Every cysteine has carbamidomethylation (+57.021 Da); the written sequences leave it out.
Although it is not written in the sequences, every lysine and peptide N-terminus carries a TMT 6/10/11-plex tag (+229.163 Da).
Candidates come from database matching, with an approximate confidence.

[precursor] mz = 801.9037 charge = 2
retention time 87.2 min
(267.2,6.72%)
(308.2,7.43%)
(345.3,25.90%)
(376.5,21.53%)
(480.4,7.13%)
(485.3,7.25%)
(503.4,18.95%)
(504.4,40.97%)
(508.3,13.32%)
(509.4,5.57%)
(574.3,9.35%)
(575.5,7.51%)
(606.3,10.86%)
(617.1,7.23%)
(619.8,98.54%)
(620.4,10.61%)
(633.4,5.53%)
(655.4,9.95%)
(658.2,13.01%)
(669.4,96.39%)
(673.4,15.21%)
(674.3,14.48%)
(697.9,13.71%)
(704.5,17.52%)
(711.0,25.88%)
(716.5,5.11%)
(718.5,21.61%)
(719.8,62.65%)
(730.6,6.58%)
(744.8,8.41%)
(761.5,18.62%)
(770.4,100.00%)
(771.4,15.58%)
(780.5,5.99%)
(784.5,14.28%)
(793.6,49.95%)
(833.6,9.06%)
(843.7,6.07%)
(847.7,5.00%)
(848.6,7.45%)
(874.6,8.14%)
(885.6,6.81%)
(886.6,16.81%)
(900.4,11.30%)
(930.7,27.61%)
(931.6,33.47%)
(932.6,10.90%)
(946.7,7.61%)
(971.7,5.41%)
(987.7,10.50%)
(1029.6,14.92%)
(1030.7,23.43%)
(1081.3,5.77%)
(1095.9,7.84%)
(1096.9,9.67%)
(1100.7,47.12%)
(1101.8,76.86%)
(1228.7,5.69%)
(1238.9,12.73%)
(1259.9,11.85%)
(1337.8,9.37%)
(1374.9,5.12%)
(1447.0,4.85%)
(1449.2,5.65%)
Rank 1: DYPLPDVAHVTM(ox)
Certainty: very high
PTMs: oxidation on M12 | Chemical formula: C69[13C]4H112N15[15N]O22S | Monoisotopic mass: 1601.7962 Da | Share of listed intensity explained: 33% | Precursor neutral mass: 1601.793 Da | Termini: one end was not made by the enzyme
What each peak is: 619.8 -> b9²⁺ | 719.8 -> b11²⁺ | 1100.7 -> b8 | 930.7 -> b6 | 345.3 -> b1 | 718.5 -> b4 | 503.4 -> y4 | 673.4 -> y6 | 1029.6 -> b7 | 508.3 -> b2 | 655.4 -> y6-H2O | 574.3 -> y5 | 485.3 -> y4-H2O | 480.4 -> a2 | 885.6 -> y8 | 267.2 -> y2 | 509.4 -> b2+i

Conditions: Organism(s): Mus musculus. Sample conditions: strain: Diversity Outbred; material: heart; mixed in run: 10 mice of ages 6, 12 and 18 months, both sexes. Peptides were generated by digestion with trypsin. Instrument: Orbitrap Fusion, CID. Fragment tolerance: 0.5 m/z.